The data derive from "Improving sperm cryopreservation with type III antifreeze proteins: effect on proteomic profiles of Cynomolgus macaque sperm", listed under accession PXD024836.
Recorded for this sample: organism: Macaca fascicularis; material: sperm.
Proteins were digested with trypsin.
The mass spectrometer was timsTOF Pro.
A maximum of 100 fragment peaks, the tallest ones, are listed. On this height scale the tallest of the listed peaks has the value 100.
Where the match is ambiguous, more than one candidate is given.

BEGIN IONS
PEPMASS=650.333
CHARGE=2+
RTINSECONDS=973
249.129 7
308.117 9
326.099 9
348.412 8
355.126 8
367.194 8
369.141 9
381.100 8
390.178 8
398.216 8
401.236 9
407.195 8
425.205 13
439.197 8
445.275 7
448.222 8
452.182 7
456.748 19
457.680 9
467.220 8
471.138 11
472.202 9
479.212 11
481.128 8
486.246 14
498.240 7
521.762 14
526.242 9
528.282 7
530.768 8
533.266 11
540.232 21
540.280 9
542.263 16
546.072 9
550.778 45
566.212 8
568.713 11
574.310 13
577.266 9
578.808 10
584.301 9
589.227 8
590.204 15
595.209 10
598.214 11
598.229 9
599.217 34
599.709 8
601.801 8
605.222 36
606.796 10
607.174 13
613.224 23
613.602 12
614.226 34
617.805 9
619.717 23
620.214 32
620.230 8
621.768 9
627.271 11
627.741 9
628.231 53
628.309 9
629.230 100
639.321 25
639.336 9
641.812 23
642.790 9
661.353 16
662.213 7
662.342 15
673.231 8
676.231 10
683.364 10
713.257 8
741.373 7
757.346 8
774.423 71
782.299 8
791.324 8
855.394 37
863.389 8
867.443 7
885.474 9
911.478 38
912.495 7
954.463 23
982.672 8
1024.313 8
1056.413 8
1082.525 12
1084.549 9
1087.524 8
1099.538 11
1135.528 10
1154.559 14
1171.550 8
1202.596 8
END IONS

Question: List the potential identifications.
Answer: SLGMHISEVQAK
Match probability: 99%

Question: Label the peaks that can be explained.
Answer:
- 445.275: y4
- 574.310: y5
- 661.353: y6
- 774.423: y7
- 911.478: y8
- 521.762: y9^2
- 1099.538: y10
- 526.242: b5
- 639.321: b6
- 855.394: b8
- 954.463: b9
- 1082.525: b10
- 533.266: b10-NH3^2
- 1135.528: b11-H2O
- 641.812: prec-NH3^2
- 467.220: int HISE